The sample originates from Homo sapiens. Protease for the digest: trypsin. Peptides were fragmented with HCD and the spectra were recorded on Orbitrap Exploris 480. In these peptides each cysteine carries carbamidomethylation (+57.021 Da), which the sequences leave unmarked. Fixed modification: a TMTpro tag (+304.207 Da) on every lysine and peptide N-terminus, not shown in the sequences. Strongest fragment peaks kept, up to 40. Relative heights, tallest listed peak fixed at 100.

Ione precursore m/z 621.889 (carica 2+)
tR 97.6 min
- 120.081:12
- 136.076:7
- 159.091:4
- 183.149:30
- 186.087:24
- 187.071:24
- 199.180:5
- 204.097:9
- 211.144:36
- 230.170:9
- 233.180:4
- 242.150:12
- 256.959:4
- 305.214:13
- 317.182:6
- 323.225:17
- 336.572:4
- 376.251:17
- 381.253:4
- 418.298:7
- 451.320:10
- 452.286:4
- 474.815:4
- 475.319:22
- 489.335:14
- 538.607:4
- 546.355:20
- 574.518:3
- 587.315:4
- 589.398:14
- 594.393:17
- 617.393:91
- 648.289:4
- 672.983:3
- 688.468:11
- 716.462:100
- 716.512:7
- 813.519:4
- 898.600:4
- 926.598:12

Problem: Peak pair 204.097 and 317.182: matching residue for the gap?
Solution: The peaks are 113.085 apart, matching leucine or isoleucine (L/I) with residue mass 113.084.

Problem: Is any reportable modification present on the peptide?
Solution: Modifications to report: none.

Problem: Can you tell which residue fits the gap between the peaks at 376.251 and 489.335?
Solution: Between the peaks lies a gap of 113.084, matching leucine or isoleucine (L/I), for which the residue mass is 113.084.

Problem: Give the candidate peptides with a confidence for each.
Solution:
1) AIGAVPLIQG (0.99)

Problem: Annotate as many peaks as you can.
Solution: 183.15 -> PL-CO internal; 186.09 -> y2-H2O; 187.07 -> y2-NH3; 204.10 -> y2; 211.14 -> PL internal; 242.15 -> IQ internal; 305.21 -> tag ion; 317.18 -> y3; 376.25 -> b1; 452.29 -> PLIQ internal; 489.34 -> b2; 546.36 -> b3; 589.40 -> a4; 617.39 -> b4; 688.47 -> a5; 716.46 -> b5; 813.52 -> b6; 898.60 -> a7; 926.60 -> b7

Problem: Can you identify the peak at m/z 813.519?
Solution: m/z: 813.519 | Ion: b6 | Description: the first 6 residues (AIGAVP), charge 1+

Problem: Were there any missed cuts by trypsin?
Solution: The peptide contains none.

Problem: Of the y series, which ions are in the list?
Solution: y2 and y3.